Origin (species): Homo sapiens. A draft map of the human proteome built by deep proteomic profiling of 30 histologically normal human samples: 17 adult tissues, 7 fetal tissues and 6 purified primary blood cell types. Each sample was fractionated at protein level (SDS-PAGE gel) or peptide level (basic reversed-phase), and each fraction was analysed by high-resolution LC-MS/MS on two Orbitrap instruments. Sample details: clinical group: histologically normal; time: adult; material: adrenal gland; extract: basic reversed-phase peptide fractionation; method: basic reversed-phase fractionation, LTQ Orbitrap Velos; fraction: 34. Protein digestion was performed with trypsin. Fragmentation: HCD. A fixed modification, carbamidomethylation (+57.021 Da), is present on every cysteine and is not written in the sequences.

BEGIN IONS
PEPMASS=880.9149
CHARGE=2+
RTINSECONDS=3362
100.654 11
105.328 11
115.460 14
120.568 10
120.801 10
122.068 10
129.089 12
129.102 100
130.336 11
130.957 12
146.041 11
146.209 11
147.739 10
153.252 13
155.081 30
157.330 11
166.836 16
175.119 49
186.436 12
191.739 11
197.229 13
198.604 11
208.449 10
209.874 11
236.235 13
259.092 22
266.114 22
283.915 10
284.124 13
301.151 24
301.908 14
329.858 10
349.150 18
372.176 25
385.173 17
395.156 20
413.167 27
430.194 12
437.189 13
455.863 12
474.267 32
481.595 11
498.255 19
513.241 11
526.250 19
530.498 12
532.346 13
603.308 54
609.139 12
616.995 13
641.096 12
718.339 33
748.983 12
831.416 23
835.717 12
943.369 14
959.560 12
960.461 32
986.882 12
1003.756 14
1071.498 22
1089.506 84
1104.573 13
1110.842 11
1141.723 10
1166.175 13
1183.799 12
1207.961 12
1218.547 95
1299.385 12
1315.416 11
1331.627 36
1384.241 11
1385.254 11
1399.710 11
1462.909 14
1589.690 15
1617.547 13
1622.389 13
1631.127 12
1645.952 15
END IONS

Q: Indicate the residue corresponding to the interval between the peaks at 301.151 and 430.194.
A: Peak-to-peak difference 129.043; matches glutamate (E), residue mass 129.043.

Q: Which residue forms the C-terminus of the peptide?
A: R (arginine).

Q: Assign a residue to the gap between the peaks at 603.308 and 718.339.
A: A difference of 115.031 is observed; it matches aspartate (D), residue mass 115.027.

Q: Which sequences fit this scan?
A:
* [Carbamyl]-KEELEEELDEAVER - 0.99

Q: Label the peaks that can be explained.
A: 175.119 y(1)+ | 474.267 y(4)+ | 603.308 y(5)+ | 718.339 y(6)+ | 831.416 y(7)+ | 960.461 y(8)+ | 1089.506 y(9)+ | 1218.547 y(10)+ | 1331.627 y(11)+ | 301.151 b(2)+ | 430.194 b(3)+ | 1071.498 y(9)-H2O+ | 284.124 b(2)-NH3+ | 413.167 b(3)-NH3+ | 526.250 b(4)-NH3+ | 513.241 b(8)-H2O++ | 372.176 internal EEL

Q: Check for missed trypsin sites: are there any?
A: Total missed: 1 (after K1).

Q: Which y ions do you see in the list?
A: y1, y4, y5, y6, y7, y8, y9, y10 and y11.